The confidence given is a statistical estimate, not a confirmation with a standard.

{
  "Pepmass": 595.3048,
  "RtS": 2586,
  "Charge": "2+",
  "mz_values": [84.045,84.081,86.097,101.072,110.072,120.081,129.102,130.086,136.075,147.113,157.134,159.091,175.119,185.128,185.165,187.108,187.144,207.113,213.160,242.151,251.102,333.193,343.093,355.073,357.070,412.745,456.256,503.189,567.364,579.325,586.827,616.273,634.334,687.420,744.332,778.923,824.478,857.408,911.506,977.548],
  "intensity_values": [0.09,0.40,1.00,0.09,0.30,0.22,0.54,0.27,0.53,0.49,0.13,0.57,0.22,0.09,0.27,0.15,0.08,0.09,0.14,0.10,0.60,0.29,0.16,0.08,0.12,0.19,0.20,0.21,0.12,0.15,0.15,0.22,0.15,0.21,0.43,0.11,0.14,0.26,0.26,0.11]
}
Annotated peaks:
84.045 → Imm-Q-NH3
84.081 → Imm-K-NH3
86.097 → Imm-L/I
101.072 → Imm-Q
110.072 → Imm-H
129.102 → y1-H2O
130.086 → y1-NH3
136.075 → Imm-Y
147.113 → y1
159.091 → Imm-W
242.151 → int(IQ)
251.102 → a2
333.193 → y2
412.745 → y6^2
456.256 → y7^2
503.189 → b4
616.273 → b5
687.420 → y5
744.332 → b6
824.478 → y6
857.408 → b7
911.506 → y7
Candidate peptides:
1. DYSHIQIWK	almost certain, 99%
Mods: none
Elemental formula: C56H80N14O15
Theoretical neutral mass: 1188.5928 Da
Precursor error: +1.9 ppm
Intensity explained: 74%
Bond coverage: 7 of 8
Protein match: NADP-dependent oxidoreductase domain-containing protein (SMACR_06811, A0A8S8ZJY3)
Observed mass: 1188.595 Da

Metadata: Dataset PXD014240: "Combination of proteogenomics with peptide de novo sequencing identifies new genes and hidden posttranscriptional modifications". Organism of origin: Sordaria macrospora. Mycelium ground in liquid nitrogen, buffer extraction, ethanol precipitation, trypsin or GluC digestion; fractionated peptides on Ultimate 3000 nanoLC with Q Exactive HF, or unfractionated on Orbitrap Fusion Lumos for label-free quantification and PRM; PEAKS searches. Experimental condition: strain: R19027 (wild type); genotype: wild type; genome: PRJNA391581; material: mycelium; time: 7 days; medium: BMM liquid medium; method: trypsin digestion, pH 8. Enzyme: trypsin.